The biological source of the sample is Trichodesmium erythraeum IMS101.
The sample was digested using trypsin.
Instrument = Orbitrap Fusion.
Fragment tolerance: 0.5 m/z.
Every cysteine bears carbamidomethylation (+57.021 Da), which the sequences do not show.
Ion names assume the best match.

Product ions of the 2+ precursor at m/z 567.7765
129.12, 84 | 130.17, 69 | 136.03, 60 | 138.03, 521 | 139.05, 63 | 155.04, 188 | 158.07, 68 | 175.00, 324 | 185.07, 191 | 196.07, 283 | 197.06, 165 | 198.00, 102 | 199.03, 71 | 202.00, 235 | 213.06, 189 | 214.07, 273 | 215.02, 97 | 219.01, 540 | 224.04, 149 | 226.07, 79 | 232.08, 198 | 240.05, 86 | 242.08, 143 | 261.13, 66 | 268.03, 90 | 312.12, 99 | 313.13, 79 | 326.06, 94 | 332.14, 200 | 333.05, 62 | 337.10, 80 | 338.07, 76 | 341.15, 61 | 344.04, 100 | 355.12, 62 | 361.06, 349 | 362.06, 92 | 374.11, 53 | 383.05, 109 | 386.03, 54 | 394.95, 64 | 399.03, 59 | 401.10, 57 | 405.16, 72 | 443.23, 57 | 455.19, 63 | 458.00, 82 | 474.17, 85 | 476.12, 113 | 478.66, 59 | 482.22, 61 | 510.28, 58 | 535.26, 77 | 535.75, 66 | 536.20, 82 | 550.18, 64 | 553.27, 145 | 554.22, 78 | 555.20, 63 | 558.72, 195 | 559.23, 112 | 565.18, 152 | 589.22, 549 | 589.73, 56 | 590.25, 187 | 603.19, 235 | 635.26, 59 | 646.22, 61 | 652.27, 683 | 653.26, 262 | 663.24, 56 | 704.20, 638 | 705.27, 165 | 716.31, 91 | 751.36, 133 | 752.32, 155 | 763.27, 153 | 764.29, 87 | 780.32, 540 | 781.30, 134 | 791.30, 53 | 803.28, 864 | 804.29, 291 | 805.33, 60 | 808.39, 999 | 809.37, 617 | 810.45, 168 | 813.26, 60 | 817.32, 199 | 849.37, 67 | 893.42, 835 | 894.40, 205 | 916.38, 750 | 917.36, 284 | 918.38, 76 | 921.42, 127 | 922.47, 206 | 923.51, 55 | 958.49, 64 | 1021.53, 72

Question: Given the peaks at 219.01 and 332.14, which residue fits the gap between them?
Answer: For a gap of 113.13, the match is leucine or isoleucine (L/I), with residue mass 113.08.

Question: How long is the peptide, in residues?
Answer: It has 10 residues.

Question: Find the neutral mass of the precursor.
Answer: First m/z − 1.00728, then × 2: 1133.538 Da.

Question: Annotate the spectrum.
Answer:
y_1-NH3 158.07
y_1 175.00
y_2-H2O 214.07
b_2 219.01
y_2 232.08
b_3 332.14
y_3 361.06
y_3+i 362.06
y_4 476.12
p-H2O^2 558.72
y_5 589.22
y_6 704.20
y_6+i 705.27
y_7 803.28
y_7+i 804.29
y_8 916.38
y_8+i 917.36

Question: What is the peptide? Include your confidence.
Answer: AM(ox)IVDLDEGR, probability 0.99

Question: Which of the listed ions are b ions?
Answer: b2 and b3.

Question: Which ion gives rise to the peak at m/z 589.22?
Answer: The ion at m/z 589.22 is y_5, corresponding to the last 5 residues (LDEGR), charge 1+.

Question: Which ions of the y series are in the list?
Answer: y1, y2, y3, y4, y5, y6, y7 and y8.